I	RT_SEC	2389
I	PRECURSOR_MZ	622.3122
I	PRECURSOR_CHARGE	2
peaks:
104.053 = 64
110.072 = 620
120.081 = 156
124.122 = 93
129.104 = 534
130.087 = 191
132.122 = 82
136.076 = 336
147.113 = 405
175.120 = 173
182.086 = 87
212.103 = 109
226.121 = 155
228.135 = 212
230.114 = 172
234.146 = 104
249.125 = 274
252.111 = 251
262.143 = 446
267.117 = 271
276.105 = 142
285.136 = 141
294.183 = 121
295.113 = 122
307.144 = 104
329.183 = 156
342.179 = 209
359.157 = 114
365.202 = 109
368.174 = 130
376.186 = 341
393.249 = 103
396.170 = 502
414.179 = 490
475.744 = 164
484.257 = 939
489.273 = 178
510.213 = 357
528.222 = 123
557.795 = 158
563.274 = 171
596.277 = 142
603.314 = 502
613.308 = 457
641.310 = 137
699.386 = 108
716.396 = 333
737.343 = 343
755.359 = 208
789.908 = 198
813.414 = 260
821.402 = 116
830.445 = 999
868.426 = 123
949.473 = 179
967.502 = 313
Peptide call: EFHNINLNDK (confidence 99%)
PTMs: none | Formula: C54H82N16O18 | Calculated mass: 1242.5993 Da | Matched intensity: 75% | Bond coverage: 9 of 9 | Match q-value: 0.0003
Assignments:
* 147.113 = y1
* 262.143 = y2
* 376.186 = y3
* 489.273 = y4
* 603.314 = y5
* 716.396 = y6
* 830.445 = y7
* 967.502 = y8
* 484.257 = y8++
* 557.795 = y9++
* 414.179 = b3
* 528.222 = b4
* 641.310 = b5
* 755.359 = b6
* 868.426 = b7
* 129.104 = y1-H2O
* 130.087 = y1-NH3
* 359.157 = y3-NH3
* 699.386 = y6-NH3
* 813.414 = y7-NH3
* 475.744 = y8-NH3++
* 396.170 = b3-H2O
* 510.213 = b4-H2O
* 737.343 = b6-H2O
* 249.125 = a2
* 613.308 = precursor-H2O++
* 228.135 = int NI
* 252.111 = int HN
* 285.136 = int FH
* 342.179 = int NIN
* 110.072 = imm H
* 120.081 = imm F

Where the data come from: The sample was digested using trypsin. Instrument and fragmentation method: Orbitrap Fusion Lumos, HCD.